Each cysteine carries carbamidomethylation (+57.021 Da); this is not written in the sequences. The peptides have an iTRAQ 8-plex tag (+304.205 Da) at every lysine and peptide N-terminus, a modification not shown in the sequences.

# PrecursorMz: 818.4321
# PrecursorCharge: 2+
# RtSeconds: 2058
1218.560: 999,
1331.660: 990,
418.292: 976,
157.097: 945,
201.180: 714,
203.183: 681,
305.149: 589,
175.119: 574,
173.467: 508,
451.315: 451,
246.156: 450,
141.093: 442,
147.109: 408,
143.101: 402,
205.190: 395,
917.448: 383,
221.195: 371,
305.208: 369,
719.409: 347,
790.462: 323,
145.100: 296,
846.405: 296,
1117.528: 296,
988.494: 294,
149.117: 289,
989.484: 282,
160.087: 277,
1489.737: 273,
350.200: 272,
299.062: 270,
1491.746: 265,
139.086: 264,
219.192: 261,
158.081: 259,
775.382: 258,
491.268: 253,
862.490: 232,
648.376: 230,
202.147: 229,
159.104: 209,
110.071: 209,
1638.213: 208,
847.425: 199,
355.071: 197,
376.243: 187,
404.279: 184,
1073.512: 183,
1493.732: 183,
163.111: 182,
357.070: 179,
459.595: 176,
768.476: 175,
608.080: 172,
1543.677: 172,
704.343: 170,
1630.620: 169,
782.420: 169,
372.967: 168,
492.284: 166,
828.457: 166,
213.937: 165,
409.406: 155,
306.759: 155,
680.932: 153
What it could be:
1) LTEAAAAGGGASEAR (secure)
Calculated mass: 1634.8531 Da | Mass error: -2.1 ppm | Explained intensity: 25% | Measured neutral mass: 1634.850 Da
Peak annotations: {"1218.560": "y14", "418.292": "b1", "175.119": "y1", "246.156": "y2", "917.448": "y11", "790.462": "b5", "846.405": "y10", "1117.528": "y13", "988.494": "y12", "775.382": "y9", "648.376": "b3", "704.343": "y8"}

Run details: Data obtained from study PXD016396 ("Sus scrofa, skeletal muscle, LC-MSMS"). Sample species: Sus scrofa domesticus. Sample conditions: run type: fraction series; strain: Duroc x Landrace x Large White crossbred; material: longissimus dorsi skeletal muscle; multiplexed diets: control (1.31% lysine), lysine deficiency (0.83% lysine), lysine rescue, pooled reference; fraction: 8. The enzyme used for digestion was trypsin. Instrument and fragmentation method: Orbitrap Fusion, HCD.